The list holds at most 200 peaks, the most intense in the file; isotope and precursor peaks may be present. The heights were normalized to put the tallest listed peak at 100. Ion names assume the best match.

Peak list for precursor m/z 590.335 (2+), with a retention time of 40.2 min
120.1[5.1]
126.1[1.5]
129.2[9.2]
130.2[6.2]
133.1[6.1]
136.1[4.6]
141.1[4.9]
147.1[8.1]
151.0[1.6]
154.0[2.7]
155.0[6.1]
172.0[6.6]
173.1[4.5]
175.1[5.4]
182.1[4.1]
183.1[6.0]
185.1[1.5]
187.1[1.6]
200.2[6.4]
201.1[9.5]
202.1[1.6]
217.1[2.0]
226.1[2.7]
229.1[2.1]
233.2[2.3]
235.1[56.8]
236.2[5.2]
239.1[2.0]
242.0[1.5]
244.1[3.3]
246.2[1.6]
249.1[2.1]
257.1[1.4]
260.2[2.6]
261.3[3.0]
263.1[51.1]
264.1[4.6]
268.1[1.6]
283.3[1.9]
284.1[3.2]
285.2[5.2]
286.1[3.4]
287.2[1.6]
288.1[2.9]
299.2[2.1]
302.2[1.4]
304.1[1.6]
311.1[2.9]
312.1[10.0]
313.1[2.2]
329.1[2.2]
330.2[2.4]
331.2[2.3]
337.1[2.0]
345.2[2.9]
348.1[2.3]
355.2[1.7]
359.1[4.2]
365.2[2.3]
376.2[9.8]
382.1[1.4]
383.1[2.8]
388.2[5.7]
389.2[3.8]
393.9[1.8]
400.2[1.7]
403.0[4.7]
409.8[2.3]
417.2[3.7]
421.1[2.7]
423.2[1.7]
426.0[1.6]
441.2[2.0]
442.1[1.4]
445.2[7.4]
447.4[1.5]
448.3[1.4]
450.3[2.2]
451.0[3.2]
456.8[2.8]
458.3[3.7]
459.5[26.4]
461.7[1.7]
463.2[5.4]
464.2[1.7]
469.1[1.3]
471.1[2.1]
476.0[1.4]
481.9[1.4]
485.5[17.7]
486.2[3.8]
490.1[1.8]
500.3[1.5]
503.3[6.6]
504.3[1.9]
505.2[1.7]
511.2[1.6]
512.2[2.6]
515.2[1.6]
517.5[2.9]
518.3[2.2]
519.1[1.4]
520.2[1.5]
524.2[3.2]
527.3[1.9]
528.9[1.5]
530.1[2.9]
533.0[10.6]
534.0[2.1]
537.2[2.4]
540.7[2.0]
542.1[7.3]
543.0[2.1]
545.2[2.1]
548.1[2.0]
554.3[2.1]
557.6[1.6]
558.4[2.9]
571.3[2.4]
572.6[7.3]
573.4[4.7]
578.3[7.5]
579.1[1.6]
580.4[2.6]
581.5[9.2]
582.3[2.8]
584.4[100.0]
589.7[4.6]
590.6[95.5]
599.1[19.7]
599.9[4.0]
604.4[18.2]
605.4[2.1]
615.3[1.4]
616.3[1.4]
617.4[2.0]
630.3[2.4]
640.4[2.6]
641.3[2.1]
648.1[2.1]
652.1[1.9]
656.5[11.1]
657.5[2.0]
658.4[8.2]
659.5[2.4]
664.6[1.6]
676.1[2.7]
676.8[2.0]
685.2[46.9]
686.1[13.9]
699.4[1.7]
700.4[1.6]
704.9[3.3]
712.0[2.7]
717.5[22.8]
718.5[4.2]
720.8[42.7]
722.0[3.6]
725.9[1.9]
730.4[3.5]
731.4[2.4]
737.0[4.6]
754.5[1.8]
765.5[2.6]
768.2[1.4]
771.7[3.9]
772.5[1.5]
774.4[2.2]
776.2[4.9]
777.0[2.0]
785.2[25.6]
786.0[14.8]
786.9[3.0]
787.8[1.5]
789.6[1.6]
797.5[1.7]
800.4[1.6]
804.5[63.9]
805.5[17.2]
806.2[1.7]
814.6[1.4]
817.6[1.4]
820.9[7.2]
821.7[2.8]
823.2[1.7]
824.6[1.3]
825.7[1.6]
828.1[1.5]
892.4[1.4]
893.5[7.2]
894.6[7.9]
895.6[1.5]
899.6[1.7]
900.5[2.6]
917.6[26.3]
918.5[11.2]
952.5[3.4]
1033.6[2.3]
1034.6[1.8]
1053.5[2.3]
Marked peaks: 147.1 [y1 +K], 260.2 [y2 +I], 388.2 [y3 +K], 503.3 [y4 +D], 604.4 [y5 +T], 717.5 [y6 +L], 804.5 [y7 +S], 917.6 [y8 +L], 459.5 [y8++], 533.0 [y9++ +F], 263.1 [b2 +DF], 376.2 [b3 +L], 463.2 [b4 +S], 1033.6 [b9], 129.2 [y1-H2O], 900.5 [y8-NH3], 445.2 [b4-H2O], 558.4 [b5-H2O], 774.4 [b7-H2O], 235.1 [a2], 581.5 [p-H2O++], 120.1 [imm. F], 464.2 [b4 iso1], 504.3 [y4 iso1], 605.4 [y5 iso1], 718.5 [y6 iso1], 805.5 [y7 iso1], 918.5 [y8 iso1], 1034.6 [b9 iso1]
Call: DFLSLTDKIK
Conf.: 0.99
Mods: none | Explained intensity: 32% | Cleavages seen: 9 of 9 | From protein: GerMN domain-containing protein (Ccel_0225, B8I532) | Observed mass: 1178.655 Da

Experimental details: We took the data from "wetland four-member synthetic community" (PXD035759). Conditions of this sample: organism: Ruminiclostridium cellulolyticum + Desulfovibrio vulgaris + Methanospirillum hungatei + Methanosaeta concilii; strain: H10 + Hildenborough + JF-1 + GP6; material: cells (quad-culture cell pellet); medium: modified VM medium with 10 g/L cellulose. The peptides come from proteins digested with trypsin. MS2 spectra: HCD, acquired on LTQ Orbitrap Elite. Low-resolution MS/MS; allow 0.5 m/z on fragment masses.